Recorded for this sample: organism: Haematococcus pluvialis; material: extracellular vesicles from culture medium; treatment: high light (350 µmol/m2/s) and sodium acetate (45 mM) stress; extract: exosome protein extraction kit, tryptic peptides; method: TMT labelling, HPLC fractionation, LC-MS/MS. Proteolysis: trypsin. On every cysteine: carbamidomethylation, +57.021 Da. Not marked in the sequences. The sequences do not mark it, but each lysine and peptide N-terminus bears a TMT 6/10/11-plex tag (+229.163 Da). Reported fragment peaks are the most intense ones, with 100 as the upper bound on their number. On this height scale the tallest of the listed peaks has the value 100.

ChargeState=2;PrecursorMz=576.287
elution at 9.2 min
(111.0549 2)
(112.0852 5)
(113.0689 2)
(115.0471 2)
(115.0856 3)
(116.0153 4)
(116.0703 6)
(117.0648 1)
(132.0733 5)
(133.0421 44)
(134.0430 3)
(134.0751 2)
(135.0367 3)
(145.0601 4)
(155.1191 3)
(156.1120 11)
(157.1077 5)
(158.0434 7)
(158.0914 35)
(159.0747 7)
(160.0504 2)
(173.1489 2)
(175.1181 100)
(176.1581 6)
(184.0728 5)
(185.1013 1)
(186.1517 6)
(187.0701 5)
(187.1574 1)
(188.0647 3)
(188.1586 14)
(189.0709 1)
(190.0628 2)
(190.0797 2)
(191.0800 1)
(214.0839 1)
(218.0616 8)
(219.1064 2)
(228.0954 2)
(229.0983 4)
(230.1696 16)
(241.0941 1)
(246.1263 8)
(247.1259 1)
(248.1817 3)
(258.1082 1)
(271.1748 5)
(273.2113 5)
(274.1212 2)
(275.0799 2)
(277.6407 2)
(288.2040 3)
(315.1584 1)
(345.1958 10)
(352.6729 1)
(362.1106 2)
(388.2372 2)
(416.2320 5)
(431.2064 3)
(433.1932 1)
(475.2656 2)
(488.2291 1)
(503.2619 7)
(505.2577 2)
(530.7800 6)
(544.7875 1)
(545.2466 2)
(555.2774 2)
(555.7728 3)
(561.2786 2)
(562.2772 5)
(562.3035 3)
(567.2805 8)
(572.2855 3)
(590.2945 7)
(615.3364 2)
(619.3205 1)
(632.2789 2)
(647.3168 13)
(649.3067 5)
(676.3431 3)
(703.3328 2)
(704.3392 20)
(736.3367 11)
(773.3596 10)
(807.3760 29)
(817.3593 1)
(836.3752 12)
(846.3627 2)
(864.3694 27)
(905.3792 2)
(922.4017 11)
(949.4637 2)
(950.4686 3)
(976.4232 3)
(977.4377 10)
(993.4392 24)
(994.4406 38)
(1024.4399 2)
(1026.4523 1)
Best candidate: DASSGGCIR
Match confidence: very high
Not ruled out: none in contention
PTMs: only the fixed ones
Molecular formula: C42[13C]4H79N14[15N]O17S
Calculated monoisotopic mass: 1150.5604 Da
Bonds covered: 8 of 8
Order not shown by the fragments: none
Explained peaks:
112.09,imm(R-NH3)
117.06,internal-SG-CO
133.04,imm(C(cam))
145.06,internal-SG
157.11,y1-H2O
158.09,y1-NH3
159.07,internal-AS
175.12,y1
230.17,tag ion
246.13,internal-CI-CO
271.17,y2-NH3
274.12,internal-CI
275.08,internal-GGC
288.20,y2
345.20,b1
362.11,internal-SGGC
388.24,a2
416.23,b2
431.21,y3-NH3
475.27,a3
488.23,y4-NH3
503.26,b3
505.26,y4
545.25,y5-NH3
562.28,y5
562.30,a4
567.28,p-H2O^2+
572.29,b4-H2O
590.29,b4
619.32,a5
632.28,y6-NH3
647.32,b5
649.31,y6
676.34,a6
704.34,b6
736.34,y7
807.38,y8
836.38,a7
846.36,b7-H2O
864.37,b7